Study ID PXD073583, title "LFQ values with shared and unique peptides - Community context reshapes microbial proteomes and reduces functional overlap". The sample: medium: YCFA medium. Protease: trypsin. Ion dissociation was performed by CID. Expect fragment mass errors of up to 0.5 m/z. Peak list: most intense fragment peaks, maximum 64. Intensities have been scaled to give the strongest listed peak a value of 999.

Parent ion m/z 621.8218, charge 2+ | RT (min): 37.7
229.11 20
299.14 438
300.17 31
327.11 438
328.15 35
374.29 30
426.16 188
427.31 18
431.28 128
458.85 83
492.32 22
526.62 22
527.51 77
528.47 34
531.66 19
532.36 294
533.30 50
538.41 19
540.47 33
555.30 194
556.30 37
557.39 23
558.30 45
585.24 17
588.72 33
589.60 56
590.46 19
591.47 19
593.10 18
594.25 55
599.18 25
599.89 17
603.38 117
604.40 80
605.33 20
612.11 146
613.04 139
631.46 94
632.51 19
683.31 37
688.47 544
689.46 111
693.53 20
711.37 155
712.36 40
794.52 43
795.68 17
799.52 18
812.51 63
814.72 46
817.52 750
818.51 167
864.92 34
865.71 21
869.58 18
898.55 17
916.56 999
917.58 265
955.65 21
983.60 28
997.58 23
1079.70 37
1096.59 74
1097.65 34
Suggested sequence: YYVEGVTGGAVK (confident)
Formula: C57H87N13O18 | Calculated mass: 1241.6292 Da | Error: -0.1 ppm | Explained intensity: 81% | Cleavages seen: 10 of 11 | Organism: Butyrivibrio fibrisolvens | Precursor neutral mass: 1241.629 Da
Labelled peaks:
| m/z | ion |
|---|---|
| 299.14 | a2 |
| 327.11 | b2 |
| 374.29 | y4 |
| 426.16 | b3 |
| 427.31 | b3 isotope |
| 431.28 | y5 |
| 458.85 | y10++ |
| 532.36 | y6 |
| 533.30 | y6 isotope |
| 540.47 | y11++ |
| 555.30 | b4 |
| 556.30 | b4 isotope |
| 594.25 | b5-H2O |
| 631.46 | y7 |
| 632.51 | y7 isotope |
| 688.47 | y8 |
| 689.46 | y8 isotope |
| 711.37 | b6 |
| 712.36 | b6 isotope |
| 794.52 | b7-H2O |
| 795.68 | b7-H2O isotope |
| 799.52 | y9-H2O |
| 812.51 | b7 |
| 817.52 | y9 |
| 818.51 | y9 isotope |
| 916.56 | y10 |
| 917.58 | y10 isotope |
| 997.58 | b10 |
| 1079.70 | y11 |
| 1096.59 | b11 |
| 1097.65 | b11 isotope |